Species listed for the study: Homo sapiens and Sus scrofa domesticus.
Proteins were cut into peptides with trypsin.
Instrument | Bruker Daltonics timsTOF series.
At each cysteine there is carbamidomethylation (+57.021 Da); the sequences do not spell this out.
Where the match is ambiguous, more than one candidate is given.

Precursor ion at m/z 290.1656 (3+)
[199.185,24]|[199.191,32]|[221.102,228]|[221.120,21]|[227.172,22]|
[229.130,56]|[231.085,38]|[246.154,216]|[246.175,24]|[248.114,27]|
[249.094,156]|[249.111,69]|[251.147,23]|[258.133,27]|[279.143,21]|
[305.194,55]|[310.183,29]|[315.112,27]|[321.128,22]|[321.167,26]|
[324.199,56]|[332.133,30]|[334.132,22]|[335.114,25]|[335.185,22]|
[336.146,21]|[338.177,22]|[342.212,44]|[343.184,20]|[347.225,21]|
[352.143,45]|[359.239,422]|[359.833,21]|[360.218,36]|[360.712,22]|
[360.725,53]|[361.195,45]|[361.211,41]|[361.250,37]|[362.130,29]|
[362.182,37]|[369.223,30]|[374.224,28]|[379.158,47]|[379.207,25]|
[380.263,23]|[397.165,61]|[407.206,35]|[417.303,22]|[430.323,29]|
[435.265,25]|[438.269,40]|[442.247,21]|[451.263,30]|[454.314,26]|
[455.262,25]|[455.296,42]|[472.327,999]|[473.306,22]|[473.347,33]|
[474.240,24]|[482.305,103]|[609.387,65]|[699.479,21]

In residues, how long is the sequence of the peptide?
7 amino acid residues.

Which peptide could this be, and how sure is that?
MQHLIAR
Estimated confidence: 99%
Alternative assignments: -

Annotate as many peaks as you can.
y2-NH3 (229.130), y2 (246.154), internal HL (251.147), y5++ (305.194), y3-NH3 (342.212), y3 (359.239), y6-NH3++ (360.712), y6++ (369.223), b3-H2O (379.158), internal QHL (379.207), b3 (397.165), y4-H2O (454.314), y4-NH3 (455.296), y4 (472.327), y5 (609.387)

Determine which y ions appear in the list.
y2, y3, y4, y5 and y6.